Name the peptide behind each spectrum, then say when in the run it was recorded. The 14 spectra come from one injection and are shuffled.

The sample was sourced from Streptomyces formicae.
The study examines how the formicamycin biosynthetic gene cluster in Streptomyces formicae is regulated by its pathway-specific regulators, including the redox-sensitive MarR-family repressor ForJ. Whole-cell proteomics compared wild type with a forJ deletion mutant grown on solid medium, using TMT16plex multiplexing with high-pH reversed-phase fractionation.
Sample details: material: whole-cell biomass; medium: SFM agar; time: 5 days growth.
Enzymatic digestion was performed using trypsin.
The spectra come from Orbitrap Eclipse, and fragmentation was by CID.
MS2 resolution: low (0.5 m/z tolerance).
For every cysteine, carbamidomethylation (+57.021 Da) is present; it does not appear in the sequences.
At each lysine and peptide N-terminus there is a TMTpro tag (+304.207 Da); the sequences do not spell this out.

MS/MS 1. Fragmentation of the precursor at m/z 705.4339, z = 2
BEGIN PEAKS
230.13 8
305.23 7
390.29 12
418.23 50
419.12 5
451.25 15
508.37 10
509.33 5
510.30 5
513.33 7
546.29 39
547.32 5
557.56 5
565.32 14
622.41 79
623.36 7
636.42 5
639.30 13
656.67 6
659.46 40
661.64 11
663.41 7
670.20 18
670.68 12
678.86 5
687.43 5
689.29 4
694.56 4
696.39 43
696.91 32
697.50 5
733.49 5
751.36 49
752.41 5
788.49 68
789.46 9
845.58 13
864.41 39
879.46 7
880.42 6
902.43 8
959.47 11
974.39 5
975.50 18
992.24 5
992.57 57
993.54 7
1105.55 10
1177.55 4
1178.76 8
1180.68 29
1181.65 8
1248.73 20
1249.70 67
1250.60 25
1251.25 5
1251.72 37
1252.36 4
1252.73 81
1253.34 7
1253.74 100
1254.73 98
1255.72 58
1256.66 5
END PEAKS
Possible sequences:
* LQLEGGGK - 99%
What each peak is: a1 (390.29), b1 (418.23), b1 13C (419.12), y1 (451.25), y2 (508.37), b2 (546.29), y3 (565.32), y4 (622.41), y4 13C (623.36), b3 (659.46), parent-H2O++ (696.39), y5-H2O (733.49), y5 (751.36), y5 13C (752.41), b4 (788.49), b4 13C (789.46), b5 (845.58), y6 (864.41), b6 (902.43), b7 (959.47), y7-NH3 (975.50), y7 (992.57), y7 13C (993.54)
Elution time: 61.5 minutes

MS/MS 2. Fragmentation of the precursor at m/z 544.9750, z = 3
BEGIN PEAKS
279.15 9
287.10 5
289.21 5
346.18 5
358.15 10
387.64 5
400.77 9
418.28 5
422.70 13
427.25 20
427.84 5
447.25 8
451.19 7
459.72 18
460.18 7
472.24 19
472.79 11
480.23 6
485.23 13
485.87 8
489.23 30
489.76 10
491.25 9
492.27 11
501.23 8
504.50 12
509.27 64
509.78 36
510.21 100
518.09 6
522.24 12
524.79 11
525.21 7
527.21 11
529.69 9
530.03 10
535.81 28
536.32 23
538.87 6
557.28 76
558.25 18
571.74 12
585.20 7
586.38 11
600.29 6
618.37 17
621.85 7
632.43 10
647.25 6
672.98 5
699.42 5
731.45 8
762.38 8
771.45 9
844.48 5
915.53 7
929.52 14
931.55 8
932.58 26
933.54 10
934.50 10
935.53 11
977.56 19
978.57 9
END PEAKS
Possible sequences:
* ITLTEDVPEGVR - 99%
What each peak is: y5++ (279.15), b1 (418.28), y4 (460.18), b6-H2O++ (480.23), b6++ (489.23), a2 (491.25), b7-H2O++ (530.03), y5 (557.28), y5 13C (558.25), b3 (632.43), y7 (771.45), b5-H2O (844.48), b6 (977.56), b6 13C (978.57)
Elution time: 71.3 minutes

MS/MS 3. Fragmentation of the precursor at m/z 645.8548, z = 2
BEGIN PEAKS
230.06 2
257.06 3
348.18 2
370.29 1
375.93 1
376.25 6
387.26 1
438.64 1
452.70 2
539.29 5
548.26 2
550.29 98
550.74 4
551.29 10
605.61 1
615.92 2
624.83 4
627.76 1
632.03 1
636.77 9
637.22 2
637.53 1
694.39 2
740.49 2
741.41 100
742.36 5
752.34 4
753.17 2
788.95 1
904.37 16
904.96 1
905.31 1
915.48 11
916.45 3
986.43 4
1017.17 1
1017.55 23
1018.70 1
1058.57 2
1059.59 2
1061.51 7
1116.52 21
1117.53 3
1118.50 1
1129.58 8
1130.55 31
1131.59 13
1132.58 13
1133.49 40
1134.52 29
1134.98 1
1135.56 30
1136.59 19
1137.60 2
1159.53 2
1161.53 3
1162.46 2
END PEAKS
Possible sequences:
* AYSDYIVR - 99%
What each peak is: y2-NH3 (257.06), b1 (376.25), y3 (387.26), b2 (539.29), y4 (550.29), parent-H2O++ (636.77), b4 (741.41), b4 13C (742.36), y6 (752.34), y6 13C (753.17), b5 (904.37), y7 (915.48), y7 13C (916.45), b6 (1017.55), b6 13C (1018.70), b7 (1116.52), b7 13C (1117.53)
Elution time: 60.6 minutes

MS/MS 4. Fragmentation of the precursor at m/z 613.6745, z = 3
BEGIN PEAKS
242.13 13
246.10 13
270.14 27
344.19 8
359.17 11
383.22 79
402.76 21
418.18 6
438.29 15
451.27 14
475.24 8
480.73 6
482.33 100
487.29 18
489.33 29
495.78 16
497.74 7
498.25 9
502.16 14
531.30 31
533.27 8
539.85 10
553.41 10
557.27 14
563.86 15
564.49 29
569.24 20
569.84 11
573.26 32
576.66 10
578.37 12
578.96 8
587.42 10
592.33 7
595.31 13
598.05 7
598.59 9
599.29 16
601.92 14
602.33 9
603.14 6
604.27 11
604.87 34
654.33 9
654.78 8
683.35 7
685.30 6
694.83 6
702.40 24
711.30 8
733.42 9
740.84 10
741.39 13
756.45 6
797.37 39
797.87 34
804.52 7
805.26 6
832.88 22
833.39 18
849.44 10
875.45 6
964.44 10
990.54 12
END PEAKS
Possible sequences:
* AIPFAADFSQQIAR - 99%
What each peak is: y2 (246.10), y3 (359.17), y4 (487.29), b2 (489.33), b7++ (495.78), b8++ (569.24), y6-NH3 (685.30), y6 (702.40), b4 (733.42), b11++ (740.84), b12++ (797.37), b5 (804.52), b13++ (832.88), y7 (849.44), b6 (875.45), y8 (964.44), b7 (990.54)
Elution time: 89.2 minutes

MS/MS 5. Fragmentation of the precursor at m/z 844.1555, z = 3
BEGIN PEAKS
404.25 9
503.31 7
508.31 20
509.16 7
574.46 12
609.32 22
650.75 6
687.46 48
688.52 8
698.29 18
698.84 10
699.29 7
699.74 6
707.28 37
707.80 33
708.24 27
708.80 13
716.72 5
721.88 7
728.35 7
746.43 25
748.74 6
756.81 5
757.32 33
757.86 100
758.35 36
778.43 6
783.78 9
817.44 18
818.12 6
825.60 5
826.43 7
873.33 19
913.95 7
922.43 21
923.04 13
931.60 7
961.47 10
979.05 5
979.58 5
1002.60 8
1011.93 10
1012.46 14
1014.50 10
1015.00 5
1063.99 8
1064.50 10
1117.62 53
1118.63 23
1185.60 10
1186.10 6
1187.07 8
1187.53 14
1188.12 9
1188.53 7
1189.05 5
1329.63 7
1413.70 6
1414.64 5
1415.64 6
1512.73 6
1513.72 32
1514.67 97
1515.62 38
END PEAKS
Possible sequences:
* VVALPFADPDLASLAHTGK - 99%
What each peak is: b1 (404.25), b2 (503.31), y2 (508.31), y2 13C (509.16), b3 (574.46), y3 (609.32), b4 (687.46), b4 13C (688.52), y11-H2O++ (698.29), y11++ (707.28), b11++ (721.88), y4-H2O (728.35), y4 (746.43), b12++ (757.86), y5 (817.44), y15++ (922.43), b6 (931.60), b16++ (961.47), y16++ (979.05), b7 (1002.60), b17++ (1012.46), y17++ (1014.50), y18++ (1064.50), b8 (1117.62), b8 13C (1118.63), b10 (1329.63), y11 (1413.70), y11 13C (1414.64), b12 (1513.72)
Elution time: 94.7 minutes

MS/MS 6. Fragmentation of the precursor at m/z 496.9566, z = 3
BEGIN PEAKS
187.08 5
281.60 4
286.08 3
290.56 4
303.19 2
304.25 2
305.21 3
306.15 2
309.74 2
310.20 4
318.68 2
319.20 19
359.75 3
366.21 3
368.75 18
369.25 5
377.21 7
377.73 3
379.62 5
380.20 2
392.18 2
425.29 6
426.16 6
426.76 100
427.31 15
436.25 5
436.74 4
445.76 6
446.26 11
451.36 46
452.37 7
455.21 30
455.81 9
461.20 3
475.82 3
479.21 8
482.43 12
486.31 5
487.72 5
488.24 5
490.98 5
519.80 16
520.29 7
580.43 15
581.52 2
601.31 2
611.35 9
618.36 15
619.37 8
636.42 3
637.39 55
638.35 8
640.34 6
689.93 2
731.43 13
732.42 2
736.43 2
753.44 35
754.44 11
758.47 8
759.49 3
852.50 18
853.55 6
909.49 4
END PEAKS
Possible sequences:
* GDYLVGEK - 99%
What each peak is: y3++ (319.20), y4++ (368.75), b4++ (377.21), y5++ (425.29), b5++ (426.76), b6-H2O++ (446.26), y1 (451.36), y1 13C (452.37), b6++ (455.21), b7++ (519.80), y2 (580.43), y2 13C (581.52), y3 (637.39), y3 13C (638.35), b3 (640.34), y4 (736.43), b4 (753.44), b4 13C (754.44), b5 (852.50), b5 13C (853.55), b6 (909.49)
Elution time: 62.9 minutes

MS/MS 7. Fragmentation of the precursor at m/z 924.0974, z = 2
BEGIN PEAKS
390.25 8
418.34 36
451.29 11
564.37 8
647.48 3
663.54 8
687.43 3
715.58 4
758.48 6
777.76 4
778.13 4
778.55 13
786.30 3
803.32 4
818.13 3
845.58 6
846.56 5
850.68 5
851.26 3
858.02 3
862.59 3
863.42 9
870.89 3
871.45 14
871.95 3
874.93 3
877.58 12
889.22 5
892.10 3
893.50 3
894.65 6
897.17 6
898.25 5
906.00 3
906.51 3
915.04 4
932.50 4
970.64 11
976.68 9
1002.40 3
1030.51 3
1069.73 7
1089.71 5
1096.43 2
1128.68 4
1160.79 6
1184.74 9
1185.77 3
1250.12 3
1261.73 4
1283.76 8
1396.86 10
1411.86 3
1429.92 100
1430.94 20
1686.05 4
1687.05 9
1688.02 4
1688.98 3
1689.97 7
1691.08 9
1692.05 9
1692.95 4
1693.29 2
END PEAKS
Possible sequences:
* IPATALVVDVLK - 99%
What each peak is: a1 (390.25), b1 (418.34), y1 (451.29), y2 (564.37), y3 (663.54), b4 (687.43), y11++ (715.58), b5 (758.48), y4 (778.55), b6 (871.45), y5 (877.58), b7 (970.64), y6 (976.68), b8 (1069.73), y7 (1089.71), y8 (1160.79), b9 (1184.74), b9 13C (1185.77), y9 (1261.73), b10 (1283.76), b11 (1396.86), y11-H2O (1411.86), y11 (1429.92), y11 13C (1430.94)
Elution time: 102.4 minutes

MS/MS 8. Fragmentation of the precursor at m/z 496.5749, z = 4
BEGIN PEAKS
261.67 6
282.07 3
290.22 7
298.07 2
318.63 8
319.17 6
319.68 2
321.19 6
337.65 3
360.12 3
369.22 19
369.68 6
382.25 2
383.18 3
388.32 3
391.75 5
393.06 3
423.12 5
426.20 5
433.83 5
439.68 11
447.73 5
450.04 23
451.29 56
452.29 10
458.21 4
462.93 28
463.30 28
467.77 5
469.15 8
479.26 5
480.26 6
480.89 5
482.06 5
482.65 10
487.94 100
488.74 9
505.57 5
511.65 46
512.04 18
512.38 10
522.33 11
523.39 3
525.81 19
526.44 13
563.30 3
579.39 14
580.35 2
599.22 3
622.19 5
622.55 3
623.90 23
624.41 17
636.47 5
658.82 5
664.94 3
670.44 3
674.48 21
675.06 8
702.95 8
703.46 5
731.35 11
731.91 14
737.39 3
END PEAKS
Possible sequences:
* KLTVPVTGGAK - 99%
What each peak is: y5++ or b1++ (369.22), y1 (451.29), y1 13C (452.29), y2 (522.33), y2 13C (523.39), b4++ (525.81), y3 (579.39), y3 13C (580.35), y10++ or b6++ (623.90), y4 (636.47), b7++ (674.48), b8++ (702.95), b9++ (731.91)
Elution time: 61.3 minutes

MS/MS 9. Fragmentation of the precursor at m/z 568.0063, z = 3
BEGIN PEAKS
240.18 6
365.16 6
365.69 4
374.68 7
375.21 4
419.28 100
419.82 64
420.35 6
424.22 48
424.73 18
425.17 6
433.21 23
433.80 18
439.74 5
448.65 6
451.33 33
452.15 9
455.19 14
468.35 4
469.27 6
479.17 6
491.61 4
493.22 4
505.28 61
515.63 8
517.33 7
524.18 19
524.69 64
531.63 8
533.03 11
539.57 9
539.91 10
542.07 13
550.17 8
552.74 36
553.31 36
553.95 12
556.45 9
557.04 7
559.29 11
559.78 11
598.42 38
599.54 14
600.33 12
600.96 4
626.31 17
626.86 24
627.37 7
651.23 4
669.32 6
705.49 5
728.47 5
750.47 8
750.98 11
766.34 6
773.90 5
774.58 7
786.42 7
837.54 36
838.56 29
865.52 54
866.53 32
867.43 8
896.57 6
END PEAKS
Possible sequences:
* TATSTVPAAFK - 98%
What each peak is: y5++ (419.28), b6-H2O++ (424.22), b6++ or y1-H2O (433.21), y1 (451.33), y1 13C (452.15), b8++ (517.33), b9++ (552.74), y2 (598.42), y2 13C (599.54), b10++ (626.31), y3 (669.32), b5 (766.34), y5 (837.54), b6 (865.52), b6 13C (866.53)
Elution time: 65.7 minutes

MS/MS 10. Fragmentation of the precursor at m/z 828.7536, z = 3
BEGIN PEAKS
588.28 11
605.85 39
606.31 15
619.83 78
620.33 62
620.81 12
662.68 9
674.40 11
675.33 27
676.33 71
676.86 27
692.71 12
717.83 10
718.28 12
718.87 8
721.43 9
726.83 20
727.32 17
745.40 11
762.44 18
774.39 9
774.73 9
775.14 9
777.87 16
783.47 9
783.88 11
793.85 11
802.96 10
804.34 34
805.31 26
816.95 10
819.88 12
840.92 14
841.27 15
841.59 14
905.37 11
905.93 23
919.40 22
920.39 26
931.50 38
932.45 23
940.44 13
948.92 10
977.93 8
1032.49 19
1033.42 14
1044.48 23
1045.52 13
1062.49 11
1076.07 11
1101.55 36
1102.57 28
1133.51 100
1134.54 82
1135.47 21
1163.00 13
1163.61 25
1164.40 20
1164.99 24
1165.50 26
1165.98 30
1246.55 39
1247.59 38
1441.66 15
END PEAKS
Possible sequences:
* GPGGTAGEIGHITLDESGPVCR - 99%
What each peak is: y5 (588.28), b11++ (619.83), b5 (674.40), y6 (675.33), b12++ (676.33), b13-H2O++ (717.83), b13++ (726.83), b6 (745.40), a7 or b14-H2O++ (774.39), y14++ (777.87), b14++ (783.88), y7 (804.34), b15++ (840.92), y17++ or b16++ (905.93), y8 (919.40), b8 (931.50), b8 13C (932.45), b17++ (948.92), b18++ (977.93), y9 (1032.49), y9 13C (1033.42), b9 (1044.48), b9 13C (1045.52), y21++ (1062.49), b10 (1101.55), b10 13C (1102.57), y10 (1133.51), y10 13C (1134.54), y11 (1246.55), y11 13C (1247.59)
Elution time: 64.7 minutes

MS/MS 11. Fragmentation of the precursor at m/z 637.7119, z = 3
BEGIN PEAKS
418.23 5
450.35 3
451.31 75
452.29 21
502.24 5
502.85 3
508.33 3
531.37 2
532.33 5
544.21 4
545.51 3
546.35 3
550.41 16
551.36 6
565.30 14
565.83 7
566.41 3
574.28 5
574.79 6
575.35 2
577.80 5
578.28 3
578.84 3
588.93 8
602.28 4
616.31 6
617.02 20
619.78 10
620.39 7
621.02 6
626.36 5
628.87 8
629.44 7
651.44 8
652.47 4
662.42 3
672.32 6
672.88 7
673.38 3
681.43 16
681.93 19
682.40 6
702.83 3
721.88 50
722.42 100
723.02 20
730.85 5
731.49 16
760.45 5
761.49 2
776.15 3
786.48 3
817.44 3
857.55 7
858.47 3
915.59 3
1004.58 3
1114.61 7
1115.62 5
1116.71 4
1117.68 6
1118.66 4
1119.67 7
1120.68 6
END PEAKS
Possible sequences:
* DVAAVGWSGLTVK - 98%
What each peak is: y1 (451.31), y1 13C (452.29), y2 (550.41), y2 13C (551.36), b9-H2O++ (565.30), y9-H2O++ (617.02), y3 (651.44), y3 13C (652.47), b11++ (681.43), b12-H2O++ (721.88), b5 (760.45), b5 13C (761.49), b6 (817.44)
Elution time: 84.1 minutes

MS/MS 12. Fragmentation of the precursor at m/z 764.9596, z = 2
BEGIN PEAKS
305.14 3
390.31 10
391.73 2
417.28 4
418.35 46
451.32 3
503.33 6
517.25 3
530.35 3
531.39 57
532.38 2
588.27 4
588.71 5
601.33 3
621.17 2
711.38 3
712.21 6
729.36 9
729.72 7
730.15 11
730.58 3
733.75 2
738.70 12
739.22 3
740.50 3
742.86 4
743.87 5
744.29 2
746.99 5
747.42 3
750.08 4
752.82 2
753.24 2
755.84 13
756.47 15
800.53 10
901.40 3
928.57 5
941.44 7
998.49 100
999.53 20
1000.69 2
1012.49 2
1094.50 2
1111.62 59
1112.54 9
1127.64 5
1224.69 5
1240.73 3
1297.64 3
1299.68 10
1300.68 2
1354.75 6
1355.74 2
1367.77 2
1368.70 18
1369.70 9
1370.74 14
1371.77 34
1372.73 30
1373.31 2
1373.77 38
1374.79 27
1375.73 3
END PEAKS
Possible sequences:
* LLPTAQAQLNR - 99%
What each peak is: a1 (390.31), b1 (418.35), y8++ (451.32), a2 (503.33), y4 (530.35), b2 (531.39), b2 13C (532.38), y5 (601.33), y6 or b4 (729.36), parent-H2O++ (755.84), y7 or b5 (800.53), y8 (901.40), b6 (928.57), y9 (998.49), y10 (1111.62), y10 13C (1112.54), b8 (1127.64), b9 (1240.73), b10 (1354.75), b10 13C (1355.74)
Elution time: 67.6 minutes

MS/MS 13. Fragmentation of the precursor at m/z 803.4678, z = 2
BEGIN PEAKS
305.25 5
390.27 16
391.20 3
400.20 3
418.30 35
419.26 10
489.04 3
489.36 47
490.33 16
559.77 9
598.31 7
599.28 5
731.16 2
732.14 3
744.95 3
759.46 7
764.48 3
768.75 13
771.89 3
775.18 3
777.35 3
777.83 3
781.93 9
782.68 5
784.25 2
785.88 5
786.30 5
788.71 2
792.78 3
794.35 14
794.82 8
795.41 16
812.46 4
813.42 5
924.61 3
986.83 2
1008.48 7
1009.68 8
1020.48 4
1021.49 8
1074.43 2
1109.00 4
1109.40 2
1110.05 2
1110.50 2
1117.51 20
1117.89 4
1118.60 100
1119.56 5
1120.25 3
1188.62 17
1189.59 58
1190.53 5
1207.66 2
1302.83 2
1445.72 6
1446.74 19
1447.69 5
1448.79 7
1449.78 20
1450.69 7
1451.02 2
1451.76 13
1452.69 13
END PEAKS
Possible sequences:
* IAPPEPVPTPGAR - 99%
What each peak is: a1 (390.27), y4 (400.20), b1 (418.30), b1 13C (419.26), b2 (489.36), b2 13C (490.33), y11++ (559.77), y6 (598.31), y8-NH3 (777.35), b5 (812.46), b7 (1008.48), y10 (1020.48), y11 (1117.51), y12 (1188.62)
Elution time: 62.7 minutes

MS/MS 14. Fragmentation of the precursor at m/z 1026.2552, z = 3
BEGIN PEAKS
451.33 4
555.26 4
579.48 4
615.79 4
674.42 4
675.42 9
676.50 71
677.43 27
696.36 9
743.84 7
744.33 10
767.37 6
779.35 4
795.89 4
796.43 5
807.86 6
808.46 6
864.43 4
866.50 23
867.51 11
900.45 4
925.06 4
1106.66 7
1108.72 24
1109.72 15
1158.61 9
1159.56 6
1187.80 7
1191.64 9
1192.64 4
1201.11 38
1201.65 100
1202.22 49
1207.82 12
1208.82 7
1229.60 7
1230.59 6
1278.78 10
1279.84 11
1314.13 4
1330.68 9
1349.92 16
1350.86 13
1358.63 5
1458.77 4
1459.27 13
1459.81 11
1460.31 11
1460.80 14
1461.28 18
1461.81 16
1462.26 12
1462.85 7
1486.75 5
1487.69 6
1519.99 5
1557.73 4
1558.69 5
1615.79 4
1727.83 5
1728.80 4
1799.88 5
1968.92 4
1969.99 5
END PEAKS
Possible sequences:
* IYDAVYEAQEAGIAAVKPGAK - 99%
What each peak is: y1 (451.33), y3 (579.48), y8++ (675.42), y4 (676.50), y4 13C (677.43), b3 (696.36), b10++ (744.33), b4 (767.37), b11++ (779.35), y11++ (795.89), b12++ (807.86), b13++ (864.43), b5 (866.50), b5 13C (867.51), b14++ (900.45), y13++ (925.06), y5 (1108.72), y5 13C (1109.72), b7 (1158.61), b7 13C (1159.56), y18++ (1191.64), b17++ (1201.65), y6 (1207.82), y6 13C (1208.82), b8 (1229.60), b8 13C (1230.59), y7 (1278.78), y20++ (1330.68), y8 (1349.92), y8 13C (1350.86), b10 (1486.75), y10 (1519.99), b11 (1557.73), b13 (1727.83), b13 13C (1728.80), b16 (1968.92), b16 13C (1969.99)
Elution time: 90.8 minutes